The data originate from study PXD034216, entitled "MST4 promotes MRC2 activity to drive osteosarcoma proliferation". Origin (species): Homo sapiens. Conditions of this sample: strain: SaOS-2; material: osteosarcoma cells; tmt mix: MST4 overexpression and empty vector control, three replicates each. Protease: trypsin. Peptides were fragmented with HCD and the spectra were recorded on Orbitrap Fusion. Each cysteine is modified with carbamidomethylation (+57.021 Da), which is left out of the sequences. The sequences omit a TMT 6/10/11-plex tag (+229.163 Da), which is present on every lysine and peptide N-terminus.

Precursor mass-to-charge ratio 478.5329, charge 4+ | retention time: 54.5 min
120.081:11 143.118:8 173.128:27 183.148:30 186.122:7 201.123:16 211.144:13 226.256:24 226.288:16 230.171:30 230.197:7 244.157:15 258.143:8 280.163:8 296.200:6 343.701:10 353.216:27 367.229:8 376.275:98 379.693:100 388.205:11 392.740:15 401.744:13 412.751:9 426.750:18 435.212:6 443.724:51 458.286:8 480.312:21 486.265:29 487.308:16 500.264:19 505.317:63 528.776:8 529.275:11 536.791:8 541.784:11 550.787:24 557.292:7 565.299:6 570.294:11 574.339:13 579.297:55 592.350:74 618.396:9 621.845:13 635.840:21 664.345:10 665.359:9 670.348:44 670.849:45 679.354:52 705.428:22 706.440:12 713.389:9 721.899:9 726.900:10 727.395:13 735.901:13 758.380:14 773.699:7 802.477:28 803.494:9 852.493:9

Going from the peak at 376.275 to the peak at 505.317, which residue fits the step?
Observed difference: 129.042. Matching residue: glutamate (E). Residue mass: 129.043.

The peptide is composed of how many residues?
Length: 12 residues.

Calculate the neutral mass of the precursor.
Evaluating 4 × (m/z − 1.00728) gives 1910.102 Da.

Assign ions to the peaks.
120.081 Imm-F; 230.171 cleaved tag; 244.157 y2-H2O^2+; 353.216 b4^2+; 367.229 b1; 376.275 y1; 426.750 b5^2+; 480.312 b2; 487.308 y2-H2O; 505.317 y2; 618.396 y3; 705.428 b4; 852.493 b5

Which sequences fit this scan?
HIPQFLQEALEK (high, 99%)